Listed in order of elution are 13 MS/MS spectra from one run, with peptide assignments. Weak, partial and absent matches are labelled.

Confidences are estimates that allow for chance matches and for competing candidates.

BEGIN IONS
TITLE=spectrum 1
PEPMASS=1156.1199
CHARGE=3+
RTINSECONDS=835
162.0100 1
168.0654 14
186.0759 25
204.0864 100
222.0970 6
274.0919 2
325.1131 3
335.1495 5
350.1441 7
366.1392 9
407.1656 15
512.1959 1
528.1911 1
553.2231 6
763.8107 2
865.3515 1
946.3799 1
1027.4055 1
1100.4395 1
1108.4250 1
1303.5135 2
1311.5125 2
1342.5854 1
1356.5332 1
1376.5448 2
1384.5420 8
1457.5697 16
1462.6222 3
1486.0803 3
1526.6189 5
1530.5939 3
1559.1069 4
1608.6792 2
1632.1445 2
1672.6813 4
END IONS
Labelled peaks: nothing assigned
Putative peptide: unidentified

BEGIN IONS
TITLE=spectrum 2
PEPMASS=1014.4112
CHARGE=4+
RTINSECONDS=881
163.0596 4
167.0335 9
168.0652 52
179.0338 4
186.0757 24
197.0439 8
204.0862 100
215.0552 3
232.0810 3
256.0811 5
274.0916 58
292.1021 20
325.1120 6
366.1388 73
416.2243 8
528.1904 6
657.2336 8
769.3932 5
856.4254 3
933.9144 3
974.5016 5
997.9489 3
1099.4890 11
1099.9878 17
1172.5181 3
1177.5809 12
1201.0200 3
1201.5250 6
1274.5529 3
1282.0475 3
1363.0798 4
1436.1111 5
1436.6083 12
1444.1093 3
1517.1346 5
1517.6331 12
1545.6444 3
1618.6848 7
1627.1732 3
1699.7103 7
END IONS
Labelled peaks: nothing assigned
Putative peptide: no reliable match

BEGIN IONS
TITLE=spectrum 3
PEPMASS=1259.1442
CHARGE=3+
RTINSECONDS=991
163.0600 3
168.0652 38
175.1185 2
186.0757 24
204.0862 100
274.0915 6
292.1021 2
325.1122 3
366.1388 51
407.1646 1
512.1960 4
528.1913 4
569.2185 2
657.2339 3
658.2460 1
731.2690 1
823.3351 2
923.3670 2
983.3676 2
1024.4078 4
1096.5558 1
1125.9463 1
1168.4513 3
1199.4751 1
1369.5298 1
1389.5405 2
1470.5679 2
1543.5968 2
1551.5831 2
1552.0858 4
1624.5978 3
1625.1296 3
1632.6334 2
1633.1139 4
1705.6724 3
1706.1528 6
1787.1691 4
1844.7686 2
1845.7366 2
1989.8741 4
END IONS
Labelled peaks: HexNAc at 204.09; HexHexNAc at 366.14; HexNAc-2H2O at 168.07; HexNAc-H2O at 186.08; Hex2HexNAc at 528.19; Y1(2+) at 1024.41; HexHexNAcFuc at 512.20; y10 at 1168.45; y1 at 175.12; y8 at 983.37; y7 at 823.34; Y2(2+) at 1125.95
Putative peptide: FANNTEGQC[Carbamidomethyl]GTC[Carbamidomethyl]TNDR carrying about 1931 Da of N-glycan of unsettled composition
ID confidence: 0.90
Also possible: none found

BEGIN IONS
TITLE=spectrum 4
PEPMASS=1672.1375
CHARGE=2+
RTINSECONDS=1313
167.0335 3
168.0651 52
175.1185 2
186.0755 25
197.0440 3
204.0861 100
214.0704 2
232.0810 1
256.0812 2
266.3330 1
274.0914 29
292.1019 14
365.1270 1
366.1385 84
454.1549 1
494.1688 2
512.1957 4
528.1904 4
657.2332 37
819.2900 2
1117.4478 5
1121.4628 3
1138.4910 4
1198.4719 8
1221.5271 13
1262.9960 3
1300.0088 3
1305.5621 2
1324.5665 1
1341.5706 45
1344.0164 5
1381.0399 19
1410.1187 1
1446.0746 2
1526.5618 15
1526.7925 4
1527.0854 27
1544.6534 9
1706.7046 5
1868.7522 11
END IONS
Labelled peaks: HexNAc at 204.09; HexHexNAc at 366.14; HexNAc-2H2O at 168.07; Y1 at 1341.57; HexHexNAcNeuAc at 657.23; NeuAc-H2O at 274.09; HexNAc-H2O at 186.08; NeuAc at 292.10; Y4 at 1868.75; Y2 at 1544.65; Y3 at 1706.70; Hex2HexNAc at 528.19; Y0 at 1138.49; y1 at 175.12; b4 at 494.17; b3 at 365.13
Putative peptide: FGC[Carbamidomethyl]EIENNR, glycosylated (about 2205 Da of glycan, composition uncertain)
ID confidence: 0.90
Also possible: none found

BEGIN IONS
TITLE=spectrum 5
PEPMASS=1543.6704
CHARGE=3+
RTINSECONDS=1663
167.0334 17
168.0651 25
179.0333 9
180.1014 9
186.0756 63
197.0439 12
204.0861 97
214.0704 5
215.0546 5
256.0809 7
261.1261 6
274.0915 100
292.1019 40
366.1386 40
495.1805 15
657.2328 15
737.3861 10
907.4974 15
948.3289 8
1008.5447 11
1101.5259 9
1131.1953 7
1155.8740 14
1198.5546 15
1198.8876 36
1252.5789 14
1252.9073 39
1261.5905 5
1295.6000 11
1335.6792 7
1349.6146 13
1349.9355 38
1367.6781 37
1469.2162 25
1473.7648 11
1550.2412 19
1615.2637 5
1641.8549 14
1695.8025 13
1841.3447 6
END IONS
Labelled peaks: nothing assigned
Putative peptide: unidentified

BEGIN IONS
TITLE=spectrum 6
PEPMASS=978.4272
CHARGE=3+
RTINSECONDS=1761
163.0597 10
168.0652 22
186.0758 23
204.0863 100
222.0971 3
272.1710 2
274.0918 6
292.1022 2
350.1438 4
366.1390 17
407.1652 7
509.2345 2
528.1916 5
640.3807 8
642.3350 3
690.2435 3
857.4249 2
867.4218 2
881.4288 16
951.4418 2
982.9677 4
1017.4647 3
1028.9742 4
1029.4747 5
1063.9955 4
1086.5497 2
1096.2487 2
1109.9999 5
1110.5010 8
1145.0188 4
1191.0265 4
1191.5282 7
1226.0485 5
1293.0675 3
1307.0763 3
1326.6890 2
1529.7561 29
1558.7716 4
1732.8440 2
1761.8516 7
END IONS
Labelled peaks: HexNAc at 204.09; Y1 at 1529.76; HexNAc-H2O at 186.08; HexNAc-2H2O at 168.07; HexHexNAc at 366.14; Y5(2+)+i at 1110.50; Y5(2+) at 1110.00; Y4(2+)+i at 1029.47; Hex2HexNAc at 528.19; Y4(2+) at 1028.97; y5 at 642.34; Y2 at 1732.84; Y0 at 1326.69; b8-NH3 at 951.44; y2 at 272.17; y7 at 857.42
Putative peptide: LENITNPWSPR, glycosylated (about 1607 Da of glycan, composition uncertain)
ID confidence: 0.90
Also possible: none found

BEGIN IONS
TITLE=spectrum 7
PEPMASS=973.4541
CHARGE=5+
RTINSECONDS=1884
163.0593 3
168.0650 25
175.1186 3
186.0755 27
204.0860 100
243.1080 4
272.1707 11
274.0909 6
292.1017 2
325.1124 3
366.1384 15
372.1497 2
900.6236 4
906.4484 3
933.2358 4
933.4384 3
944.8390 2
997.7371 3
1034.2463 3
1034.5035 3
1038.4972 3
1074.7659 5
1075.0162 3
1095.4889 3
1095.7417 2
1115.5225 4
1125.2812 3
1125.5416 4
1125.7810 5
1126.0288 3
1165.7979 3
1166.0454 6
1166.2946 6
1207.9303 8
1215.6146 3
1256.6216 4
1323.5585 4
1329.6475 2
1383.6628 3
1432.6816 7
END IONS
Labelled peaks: nothing assigned
Putative peptide: not identified

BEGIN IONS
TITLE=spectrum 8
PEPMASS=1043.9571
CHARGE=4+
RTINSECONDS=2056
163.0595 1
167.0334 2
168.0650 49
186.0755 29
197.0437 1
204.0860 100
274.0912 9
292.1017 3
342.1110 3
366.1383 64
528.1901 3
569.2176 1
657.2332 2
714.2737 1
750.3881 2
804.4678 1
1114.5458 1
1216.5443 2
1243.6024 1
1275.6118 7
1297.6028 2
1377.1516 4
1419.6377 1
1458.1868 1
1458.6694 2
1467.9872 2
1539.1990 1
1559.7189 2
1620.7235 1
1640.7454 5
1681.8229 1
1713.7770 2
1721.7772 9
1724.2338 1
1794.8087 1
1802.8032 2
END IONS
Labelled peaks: nothing assigned
Putative peptide: unassigned

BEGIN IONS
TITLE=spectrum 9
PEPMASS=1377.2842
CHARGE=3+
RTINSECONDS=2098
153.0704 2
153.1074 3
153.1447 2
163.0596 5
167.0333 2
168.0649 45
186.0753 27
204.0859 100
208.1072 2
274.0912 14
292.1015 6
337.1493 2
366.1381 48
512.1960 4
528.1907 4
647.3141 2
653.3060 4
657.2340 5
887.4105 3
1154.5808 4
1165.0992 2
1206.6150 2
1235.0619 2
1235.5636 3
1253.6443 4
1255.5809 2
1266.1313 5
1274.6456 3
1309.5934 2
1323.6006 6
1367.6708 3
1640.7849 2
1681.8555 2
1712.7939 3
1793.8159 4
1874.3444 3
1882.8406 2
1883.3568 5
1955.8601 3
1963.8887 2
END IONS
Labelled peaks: nothing assigned
Putative peptide: no peptide assigned

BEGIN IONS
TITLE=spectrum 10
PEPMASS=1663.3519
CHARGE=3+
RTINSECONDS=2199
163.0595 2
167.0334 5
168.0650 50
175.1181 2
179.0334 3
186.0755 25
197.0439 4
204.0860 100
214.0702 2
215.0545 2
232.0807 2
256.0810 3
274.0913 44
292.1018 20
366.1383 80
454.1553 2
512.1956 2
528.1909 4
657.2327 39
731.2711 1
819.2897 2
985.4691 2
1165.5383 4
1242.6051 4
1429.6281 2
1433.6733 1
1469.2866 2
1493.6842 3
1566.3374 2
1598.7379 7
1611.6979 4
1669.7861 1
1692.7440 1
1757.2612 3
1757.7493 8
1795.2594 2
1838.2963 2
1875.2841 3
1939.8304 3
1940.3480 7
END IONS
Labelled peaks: nothing assigned
Putative peptide: no confident match

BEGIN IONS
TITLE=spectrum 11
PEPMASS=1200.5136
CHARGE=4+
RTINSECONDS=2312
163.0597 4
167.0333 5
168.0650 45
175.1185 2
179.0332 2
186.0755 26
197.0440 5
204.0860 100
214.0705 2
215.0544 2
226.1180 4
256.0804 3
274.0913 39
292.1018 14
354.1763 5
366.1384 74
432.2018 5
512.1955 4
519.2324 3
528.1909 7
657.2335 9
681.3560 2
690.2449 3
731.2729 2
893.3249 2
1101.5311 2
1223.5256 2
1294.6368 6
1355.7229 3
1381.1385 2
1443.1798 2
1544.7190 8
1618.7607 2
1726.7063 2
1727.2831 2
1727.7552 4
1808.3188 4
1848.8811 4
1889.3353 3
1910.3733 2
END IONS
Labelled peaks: HexNAc at 204.09; HexHexNAc at 366.14; HexNAc-2H2O at 168.07; NeuAc-H2O at 274.09; HexNAc-H2O at 186.08; NeuAc at 292.10; HexHexNAcNeuAc at 657.23; Y1(2+) at 1544.72; Hex2HexNAc at 528.19; y3 at 432.20; internal PQQ at 354.18; internal PQ at 226.12; Y4(2+) at 1808.32; Y5(2+) at 1889.34; y4 at 519.23; b6 at 681.36; Y0(2+) at 1443.18; y1 at 175.12; Y3(2+) at 1727.28
Putative peptide: VDIPQQPMGIIAVANDTNSC[Carbamidomethyl]ELSPC[Carbamidomethyl]R, glycosylated (about 1914 Da of glycan, composition uncertain)
ID confidence: 0.90
Also possible: none found

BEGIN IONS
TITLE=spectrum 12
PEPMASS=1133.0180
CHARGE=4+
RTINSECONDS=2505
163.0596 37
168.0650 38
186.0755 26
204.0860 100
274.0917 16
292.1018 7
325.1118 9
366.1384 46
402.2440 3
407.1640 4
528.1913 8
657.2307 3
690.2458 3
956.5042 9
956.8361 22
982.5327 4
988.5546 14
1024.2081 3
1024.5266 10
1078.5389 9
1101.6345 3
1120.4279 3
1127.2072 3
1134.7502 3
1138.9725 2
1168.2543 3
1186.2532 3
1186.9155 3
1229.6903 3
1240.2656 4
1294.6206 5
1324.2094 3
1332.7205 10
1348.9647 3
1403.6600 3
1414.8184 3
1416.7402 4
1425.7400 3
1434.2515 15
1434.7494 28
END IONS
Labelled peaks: nothing assigned
Putative peptide: not identified

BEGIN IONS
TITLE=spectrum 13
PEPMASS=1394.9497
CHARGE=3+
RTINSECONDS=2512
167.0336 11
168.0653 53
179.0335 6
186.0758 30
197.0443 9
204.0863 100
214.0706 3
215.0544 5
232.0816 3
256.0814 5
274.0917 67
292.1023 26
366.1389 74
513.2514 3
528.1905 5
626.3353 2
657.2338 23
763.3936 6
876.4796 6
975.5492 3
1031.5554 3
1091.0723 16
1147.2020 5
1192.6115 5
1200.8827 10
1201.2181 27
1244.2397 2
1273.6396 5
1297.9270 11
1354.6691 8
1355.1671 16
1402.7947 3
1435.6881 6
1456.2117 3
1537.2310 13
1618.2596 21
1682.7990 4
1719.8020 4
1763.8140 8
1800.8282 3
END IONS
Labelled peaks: HexNAc at 204.09; HexHexNAc at 366.14; NeuAc-H2O at 274.09; HexNAc-2H2O at 168.07; HexNAc-H2O at 186.08; NeuAc at 292.10; HexHexNAcNeuAc at 657.23; Y4(2+)+i at 1355.17; Y1(2+) at 1091.07; Y4(2+) at 1354.67; Y5(2+) at 1435.69; y7 at 876.48; y6 at 763.39; Y3(2+) at 1273.64; Y2(2+) at 1192.61; Hex2HexNAc at 528.19; y4 at 513.25; y12 at 1402.79; y8 at 975.55; y5 at 626.34
Putative peptide: NSFNISNLLVLHLSHNR plus an N-glycan near 2205 Da; its composition is open
ID confidence: 0.90
Also possible: none found

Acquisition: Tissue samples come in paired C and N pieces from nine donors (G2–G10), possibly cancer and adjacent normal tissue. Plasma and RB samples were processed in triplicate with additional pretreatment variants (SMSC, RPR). Proteins digested either in solution (ISD) or by protein aggregation capture (PAC); optional plasma pretreatments coded SMSC and RPR; LC-MS/MS proteomics. Enzyme used for proteolysis: trypsin. Frag. method: HCD.